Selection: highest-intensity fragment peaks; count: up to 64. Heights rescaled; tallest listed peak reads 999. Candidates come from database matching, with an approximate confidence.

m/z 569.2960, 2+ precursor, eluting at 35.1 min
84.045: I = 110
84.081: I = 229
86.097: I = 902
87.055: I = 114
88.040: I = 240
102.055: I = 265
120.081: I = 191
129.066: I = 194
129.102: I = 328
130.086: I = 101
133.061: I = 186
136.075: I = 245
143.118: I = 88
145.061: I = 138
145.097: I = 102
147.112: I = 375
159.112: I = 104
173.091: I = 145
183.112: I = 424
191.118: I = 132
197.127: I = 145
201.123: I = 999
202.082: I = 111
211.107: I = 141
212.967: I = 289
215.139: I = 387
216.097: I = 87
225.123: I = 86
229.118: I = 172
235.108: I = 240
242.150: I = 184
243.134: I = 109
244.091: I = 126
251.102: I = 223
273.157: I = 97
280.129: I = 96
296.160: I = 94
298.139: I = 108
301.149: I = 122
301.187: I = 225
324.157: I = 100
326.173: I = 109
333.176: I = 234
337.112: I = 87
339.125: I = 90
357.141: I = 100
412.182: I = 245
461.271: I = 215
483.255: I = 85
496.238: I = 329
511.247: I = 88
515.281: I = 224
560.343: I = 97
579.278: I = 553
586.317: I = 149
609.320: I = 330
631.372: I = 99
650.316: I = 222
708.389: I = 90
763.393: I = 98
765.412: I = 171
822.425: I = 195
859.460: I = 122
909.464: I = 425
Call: EVSGGVLYADK (confidence 0.99)
Modifications: none | Elemental formula: C50H80N12O18 | Calculated mass: 1136.5714 Da | Intensity explained: 54% | Cleavages seen: 8 of 10 | From protein: Peroxisomal sarcosine oxidase (PIPOX, Q29RU9) | Taxon: Bos taurus | Measured neutral mass: 1136.577 Da | Termini: one end was not made by the enzyme
Identified fragments:
y1	147.112
y3	333.176
y4	496.238
y5	609.320
y6	708.389
y7	765.412
y8	822.425
y9	909.464
b2	229.118
y1-H2O	129.102
y1-NH3	130.086
y5-H2O^2	296.160
b2-H2O	211.107
b3-H2O	298.139
b5-H2O	412.182
b6-H2O	511.247
a1	102.055
a2	201.123
int SG	145.061
int SGG	202.082
int YA	235.108
int VSGG	301.149
imm E-H2O	84.045
imm K-NH3	84.081
imm L/I	86.097
imm D	88.040
imm Y	136.075

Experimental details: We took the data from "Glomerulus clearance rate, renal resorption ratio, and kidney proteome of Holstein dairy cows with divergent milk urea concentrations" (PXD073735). In terms of species, the sample is from Bos taurus. Conditions of this sample: strain: German Holstein; material: kidney cortex and medulla; medium: total mixed ration, 15% crude protein. The digest was prepared with trypsin. Which instrument? Q Exactive HF.